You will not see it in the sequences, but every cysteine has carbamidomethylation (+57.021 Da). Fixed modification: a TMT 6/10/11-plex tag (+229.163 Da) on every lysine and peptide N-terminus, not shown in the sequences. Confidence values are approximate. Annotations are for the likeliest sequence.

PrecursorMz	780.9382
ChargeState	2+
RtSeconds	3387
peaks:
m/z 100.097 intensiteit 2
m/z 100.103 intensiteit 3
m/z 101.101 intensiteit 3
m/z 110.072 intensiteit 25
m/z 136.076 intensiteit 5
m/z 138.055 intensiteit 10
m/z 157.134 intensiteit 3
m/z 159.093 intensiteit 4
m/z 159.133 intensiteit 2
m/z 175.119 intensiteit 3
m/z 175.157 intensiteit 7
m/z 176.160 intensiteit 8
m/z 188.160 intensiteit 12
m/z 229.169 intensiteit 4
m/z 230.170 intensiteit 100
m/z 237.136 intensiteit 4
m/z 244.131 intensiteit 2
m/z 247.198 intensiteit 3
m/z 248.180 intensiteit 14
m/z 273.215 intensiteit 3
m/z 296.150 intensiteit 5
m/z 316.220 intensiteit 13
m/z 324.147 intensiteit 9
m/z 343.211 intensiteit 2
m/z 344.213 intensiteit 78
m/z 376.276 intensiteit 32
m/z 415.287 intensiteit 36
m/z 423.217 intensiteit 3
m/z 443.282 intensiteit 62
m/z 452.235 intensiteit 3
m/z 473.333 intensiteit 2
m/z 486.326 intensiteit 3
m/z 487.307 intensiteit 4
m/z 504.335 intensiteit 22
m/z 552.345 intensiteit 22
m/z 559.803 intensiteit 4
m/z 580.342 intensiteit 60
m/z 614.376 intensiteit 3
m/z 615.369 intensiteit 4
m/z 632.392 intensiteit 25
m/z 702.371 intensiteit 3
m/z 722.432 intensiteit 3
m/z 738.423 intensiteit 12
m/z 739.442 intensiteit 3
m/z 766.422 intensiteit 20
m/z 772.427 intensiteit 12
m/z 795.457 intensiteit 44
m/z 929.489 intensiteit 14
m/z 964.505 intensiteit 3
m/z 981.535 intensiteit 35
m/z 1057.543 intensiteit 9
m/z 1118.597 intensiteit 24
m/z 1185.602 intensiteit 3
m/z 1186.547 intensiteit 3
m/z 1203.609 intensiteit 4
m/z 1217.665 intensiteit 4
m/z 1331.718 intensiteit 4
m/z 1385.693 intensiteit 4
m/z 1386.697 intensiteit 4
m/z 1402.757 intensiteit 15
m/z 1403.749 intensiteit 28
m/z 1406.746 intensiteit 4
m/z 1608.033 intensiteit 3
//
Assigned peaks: y1 +K at 376.28; y2 +Q at 504.34; y3 +Q at 632.39; y4 +Y at 795.46; y5 +W at 981.54; y6 +H at 1118.60; y6 2+ at 559.80; y7 +V at 1217.67; b1 +N at 344.21; b2 +V at 443.28; b3 +H at 580.34; b4 +W at 766.42; b5 +Y at 929.49; b6 +Q at 1057.54; b7 +Q at 1185.60; y2-H2O at 486.33; y2-NH3 at 487.31; y3-NH3 at 615.37; y5-NH3 at 964.51; a1 at 316.22; a2 at 415.29; a3 at 552.35; a4 at 738.42; parent-NH3 2+ at 772.43; internal-VH at 237.14; internal-HW-CO at 296.15; internal-HW at 324.15; internal-VHW at 423.22; immonium H at 110.07; immonium Y at 136.08; immonium W at 159.09; whole tag at 230.17
ID: NVHWYQQK (confident, 99%)
Chemical formula: C67[13C]8H111N17[15N]2O17; Error: +0.3 ppm; Bond coverage: 7 of 7; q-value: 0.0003

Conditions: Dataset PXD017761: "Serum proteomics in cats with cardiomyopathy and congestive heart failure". Sample species: Felis catus. Proteolytic enzyme: trypsin. Note that the instrument was Q Exactive.